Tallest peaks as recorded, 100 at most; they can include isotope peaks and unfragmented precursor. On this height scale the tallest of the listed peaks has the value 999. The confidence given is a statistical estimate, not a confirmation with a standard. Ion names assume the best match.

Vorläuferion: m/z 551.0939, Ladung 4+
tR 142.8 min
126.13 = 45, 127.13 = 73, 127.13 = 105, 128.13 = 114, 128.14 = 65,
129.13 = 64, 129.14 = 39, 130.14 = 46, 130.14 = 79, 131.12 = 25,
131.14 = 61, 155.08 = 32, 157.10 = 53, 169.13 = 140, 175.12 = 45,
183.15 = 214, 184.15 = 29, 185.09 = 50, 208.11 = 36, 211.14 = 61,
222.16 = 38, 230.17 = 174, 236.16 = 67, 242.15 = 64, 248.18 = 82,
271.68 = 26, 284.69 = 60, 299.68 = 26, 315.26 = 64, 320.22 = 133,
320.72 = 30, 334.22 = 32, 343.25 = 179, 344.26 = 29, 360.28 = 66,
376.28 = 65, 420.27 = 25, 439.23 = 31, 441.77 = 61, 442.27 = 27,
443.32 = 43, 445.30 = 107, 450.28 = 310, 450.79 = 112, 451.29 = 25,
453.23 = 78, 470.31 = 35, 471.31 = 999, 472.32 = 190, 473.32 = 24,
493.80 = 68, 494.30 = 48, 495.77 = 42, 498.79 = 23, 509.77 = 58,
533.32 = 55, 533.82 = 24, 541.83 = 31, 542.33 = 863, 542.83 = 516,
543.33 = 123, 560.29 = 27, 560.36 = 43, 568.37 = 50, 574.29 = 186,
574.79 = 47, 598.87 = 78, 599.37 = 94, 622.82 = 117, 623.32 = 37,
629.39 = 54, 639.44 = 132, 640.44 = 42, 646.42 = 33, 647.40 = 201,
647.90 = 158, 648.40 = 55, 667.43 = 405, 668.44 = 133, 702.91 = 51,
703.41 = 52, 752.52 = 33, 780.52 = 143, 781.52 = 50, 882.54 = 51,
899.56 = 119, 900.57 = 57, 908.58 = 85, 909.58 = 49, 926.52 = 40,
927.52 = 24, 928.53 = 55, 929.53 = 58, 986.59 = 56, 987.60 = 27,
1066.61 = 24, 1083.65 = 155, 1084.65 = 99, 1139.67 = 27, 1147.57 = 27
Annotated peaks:
ion	m/z
y1	175.12
y4	646.42
y7	899.56
y7²⁺	450.28
y8	986.59
y8²⁺	493.80
y9	1083.65
y9²⁺	542.33
y10²⁺	598.87
y11²⁺	647.40
b1	343.25
b2	471.31
b3	568.37
b4	667.43
b5	780.52
b6	908.58
y4-NH3	629.39
y7-NH3	882.54
y7-NH3²⁺	441.77
y9-H2O²⁺	533.32
y12-NH3²⁺	702.91
a1	315.26
a2	443.32
a4	639.44
a5	752.52
int PG	155.08
int GV	157.10
int PL-CO	183.15
int PS	185.09
int PL	211.14
int LQ	242.15
whole tag	230.17
tag reporter	126.13
tag reporter	127.13
tag reporter	127.13
tag reporter	128.13
tag reporter	128.14
tag reporter	129.13
tag reporter	129.14
tag reporter	130.14
tag reporter	130.14
tag reporter	131.14
int PL-CO+i	184.15
b1+i	344.26
y7-NH3²⁺+i	442.27
y7²⁺+i	450.79
y7²⁺+2i	451.29
b2+i	472.32
b2+2i	473.32
y8²⁺+i	494.30
y9-H2O²⁺+i	533.82
y9²⁺+i	542.83
y9²⁺+2i	543.33
y10²⁺+i	599.37
a4+i	640.44
y11²⁺+i	647.90
y11²⁺+2i	648.40
b4+i	668.44
y12-NH3²⁺+i	703.41
b5+i	781.52
y7+i	900.57
b6+i	909.58
y8+i	987.60
y9+i	1084.65
Candidate: (tmt)-LQPVLQPLPSPGVGGK(tmt)R - 99%
Modifications: a TMT 6/10/11-plex tag on the N-terminus and a TMT 6/10/11-plex tag on K16
Molecular formula: C95[13C]8H175N25[15N]2O25
Calculated monoisotopic mass: 2200.3462 Da
Precursor error: +0.2 ppm
Bonds covered: 12 of 16
Protein match: Collagen alpha-3(VI) chain (COL6A3, P12111)
Protein positions: 1216-1232
Neutral mass: 2200.346 Da
Residues the ladder does not order: P11-V13, G14-K16

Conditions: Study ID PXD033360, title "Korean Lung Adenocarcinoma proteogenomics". Species: Homo sapiens. Sample conditions: material: lung tissue; clinical group: never-smoker lung adenocarcinoma without EGFR or ALK alteration; extract: tryptic peptides, high-pH reversed-phase fraction, global proteome; fraction: 1. The sample was digested using trypsin. Instrument: Q Exactive (fragmentation by HCD).